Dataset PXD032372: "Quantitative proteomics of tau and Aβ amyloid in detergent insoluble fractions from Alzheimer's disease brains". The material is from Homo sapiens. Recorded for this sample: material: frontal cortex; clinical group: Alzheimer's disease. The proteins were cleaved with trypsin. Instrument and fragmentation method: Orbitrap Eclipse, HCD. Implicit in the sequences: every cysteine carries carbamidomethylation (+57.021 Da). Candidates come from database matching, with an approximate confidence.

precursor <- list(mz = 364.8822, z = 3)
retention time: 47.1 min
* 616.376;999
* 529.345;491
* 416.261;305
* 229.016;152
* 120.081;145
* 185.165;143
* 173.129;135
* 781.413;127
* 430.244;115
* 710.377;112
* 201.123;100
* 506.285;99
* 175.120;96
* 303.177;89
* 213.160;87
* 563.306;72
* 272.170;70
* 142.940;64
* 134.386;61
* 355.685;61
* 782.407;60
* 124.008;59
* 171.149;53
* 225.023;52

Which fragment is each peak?
  175.120 y1 +R
  272.170 y2 +P
  506.285 y4 +PH
  563.306 y5 +G
  710.377 y6 +F
  355.685 y6(2+)
  781.413 y7 +A
  213.160 b2 +VL
  185.165 a2
  120.081 immonium F

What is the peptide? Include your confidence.
VLVAFGPHPR
P(correct): 0.99